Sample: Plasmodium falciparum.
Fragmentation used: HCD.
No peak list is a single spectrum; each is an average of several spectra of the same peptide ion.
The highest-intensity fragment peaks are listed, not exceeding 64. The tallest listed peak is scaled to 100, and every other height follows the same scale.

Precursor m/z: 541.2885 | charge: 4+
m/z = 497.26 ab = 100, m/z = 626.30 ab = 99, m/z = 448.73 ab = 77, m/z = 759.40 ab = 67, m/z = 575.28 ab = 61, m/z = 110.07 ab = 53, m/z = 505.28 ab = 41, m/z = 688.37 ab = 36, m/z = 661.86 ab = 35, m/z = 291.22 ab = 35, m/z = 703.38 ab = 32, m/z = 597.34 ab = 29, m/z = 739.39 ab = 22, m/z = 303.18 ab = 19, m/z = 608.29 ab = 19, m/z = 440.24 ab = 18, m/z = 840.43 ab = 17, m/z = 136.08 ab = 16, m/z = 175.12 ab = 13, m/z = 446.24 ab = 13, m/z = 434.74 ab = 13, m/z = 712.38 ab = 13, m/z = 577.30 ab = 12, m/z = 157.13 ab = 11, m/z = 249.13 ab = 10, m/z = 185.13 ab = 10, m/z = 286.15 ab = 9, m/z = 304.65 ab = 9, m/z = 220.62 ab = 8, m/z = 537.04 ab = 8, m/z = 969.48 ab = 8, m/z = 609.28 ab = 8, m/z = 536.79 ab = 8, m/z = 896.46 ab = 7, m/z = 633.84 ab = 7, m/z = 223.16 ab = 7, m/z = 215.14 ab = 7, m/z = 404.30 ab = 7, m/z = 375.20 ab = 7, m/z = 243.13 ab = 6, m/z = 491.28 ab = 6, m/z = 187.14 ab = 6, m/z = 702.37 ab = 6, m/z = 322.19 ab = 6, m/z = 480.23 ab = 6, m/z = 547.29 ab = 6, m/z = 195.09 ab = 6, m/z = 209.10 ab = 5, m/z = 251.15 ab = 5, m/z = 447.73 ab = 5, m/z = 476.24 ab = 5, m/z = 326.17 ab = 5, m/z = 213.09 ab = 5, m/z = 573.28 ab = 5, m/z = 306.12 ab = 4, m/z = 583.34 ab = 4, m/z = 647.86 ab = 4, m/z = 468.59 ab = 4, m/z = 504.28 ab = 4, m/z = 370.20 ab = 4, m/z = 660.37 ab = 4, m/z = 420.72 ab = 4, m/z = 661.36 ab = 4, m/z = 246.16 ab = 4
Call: [iTRAQ4plex]-TEAEIAHIALETLEGHQR - firm
Mods: an iTRAQ 4-plex tag on the N-terminus; Backbone bonds with an ion: 16 of 17
Peak annotations:
m/z = 497.26 ab = 100 id = y4, m/z = 626.30 ab = 99 id = y5, m/z = 448.73 ab = 77 id = b7(2+), m/z = 759.40 ab = 67 id = b6, m/z = 575.28 ab = 61 id = b4, m/z = 110.07 ab = 53 id = imm H, m/z = 505.28 ab = 41 id = b8(2+), m/z = 688.37 ab = 36 id = b5, m/z = 661.86 ab = 35 id = b11(2+), m/z = 291.22 ab = 35 id = ?, m/z = 703.38 ab = 32 id = b12-H2O(2+), m/z = 597.34 ab = 29 id = b10(2+), m/z = 739.39 ab = 22 id = y6, m/z = 303.18 ab = 19 id = y2, m/z = 608.29 ab = 19 id = y5-H2O, m/z = 440.24 ab = 18 id = y3, m/z = 840.43 ab = 17 id = y7, m/z = 136.08 ab = 16 id = ?, m/z = 175.12 ab = 13 id = y1, m/z = 446.24 ab = 13 id = b3, m/z = 434.74 ab = 13 id = ?, m/z = 712.38 ab = 13 id = b12(2+), m/z = 577.30 ab = 12 id = y10(2+), m/z = 157.13 ab = 11 id = int. IA-CO, m/z = 249.13 ab = 10 id = y4(2+), m/z = 185.13 ab = 10 id = int. IA, m/z = 286.15 ab = 9 id = y2-NH3, m/z = 304.65 ab = 9 id = y5-H2O(2+), m/z = 220.62 ab = 8 id = y3(2+), m/z = 537.04 ab = 8 id = p-NH3(4+), m/z = 969.48 ab = 8 id = y8, m/z = 609.28 ab = 8 id = y5-H2O iso1, m/z = 536.79 ab = 8 id = p-H2O(4+), m/z = 896.46 ab = 7 id = b7, m/z = 633.84 ab = 7 id = y11(2+), m/z = 223.16 ab = 7 id = int. HI-CO, m/z = 215.14 ab = 7 id = int. TL, m/z = 404.30 ab = 7 id = ?, m/z = 375.20 ab = 7 id = b2, m/z = 243.13 ab = 6 id = int. EI, m/z = 491.28 ab = 6 id = ?, m/z = 187.14 ab = 6 id = int. TL-CO, m/z = 702.37 ab = 6 id = y12(2+), m/z = 322.19 ab = 6 id = int. IAH, m/z = 480.23 ab = 6 id = y4-NH3, m/z = 547.29 ab = 6 id = a4, m/z = 195.09 ab = 6 id = int. GH, m/z = 209.10 ab = 5 id = int. AH, m/z = 251.15 ab = 5 id = int. HI, m/z = 447.73 ab = 5 id = ?, m/z = 476.24 ab = 5 id = y8-H2O(2+), m/z = 326.17 ab = 5 id = ?, m/z = 213.09 ab = 5 id = ?, m/z = 573.28 ab = 5 id = ?, m/z = 306.12 ab = 4 id = ?, m/z = 583.34 ab = 4 id = ?, m/z = 647.86 ab = 4 id = ?, m/z = 468.59 ab = 4 id = y12(3+), m/z = 504.28 ab = 4 id = ?, m/z = 370.20 ab = 4 id = y6(2+), m/z = 660.37 ab = 4 id = a5, m/z = 420.72 ab = 4 id = y7(2+), m/z = 661.36 ab = 4 id = ?, m/z = 246.16 ab = 4 id = b1